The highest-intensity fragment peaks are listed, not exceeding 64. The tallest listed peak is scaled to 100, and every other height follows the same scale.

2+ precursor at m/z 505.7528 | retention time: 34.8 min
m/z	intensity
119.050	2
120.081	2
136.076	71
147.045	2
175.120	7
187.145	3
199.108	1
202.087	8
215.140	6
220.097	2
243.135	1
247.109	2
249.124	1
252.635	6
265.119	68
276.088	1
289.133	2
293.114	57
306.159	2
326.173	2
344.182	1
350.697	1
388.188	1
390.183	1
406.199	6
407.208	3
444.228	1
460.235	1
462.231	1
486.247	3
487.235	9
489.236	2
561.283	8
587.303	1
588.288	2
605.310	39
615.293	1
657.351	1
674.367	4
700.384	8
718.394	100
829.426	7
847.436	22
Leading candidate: YELTPTMR
Probability correct: 0.99
Modifications: none
Theoretical neutral mass: 1009.4903 Da
Cleavages seen: 7 of 7
From protein: Vacuolar protein sorting-associated protein 26B (VPS26B, Q4G0F5)
Position in protein: 253-260
Taxon: Homo sapiens
Measured neutral mass: 1009.491 Da
Interpreted peaks: 175.120 (y1) | 306.159 (y2) | 407.208 (y3) | 252.635 (y4²⁺) | 605.310 (y5) | 718.394 (y6) | 847.436 (y7) | 293.114 (b2) | 406.199 (b3) | 289.133 (y2-NH3) | 390.183 (y3-NH3) | 486.247 (y4-H2O) | 487.235 (y4-NH3) | 587.303 (y5-H2O) | 588.288 (y5-NH3) | 700.384 (y6-H2O) | 350.697 (y6-H2O²⁺) | 829.426 (y7-H2O) | 388.188 (b3-H2O) | 489.236 (b4-H2O) | 265.119 (a2) | 187.145 (int(LT-CO)) | 199.108 (int(TP)) | 215.140 (int(LT)) | 243.135 (int(EL)) | 326.173 (int(ELT-H2O)) | 344.182 (int(ELT)) | 136.076 (immonium Y)

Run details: The material is from Homo sapiens. Precursor fragmentation: HCD.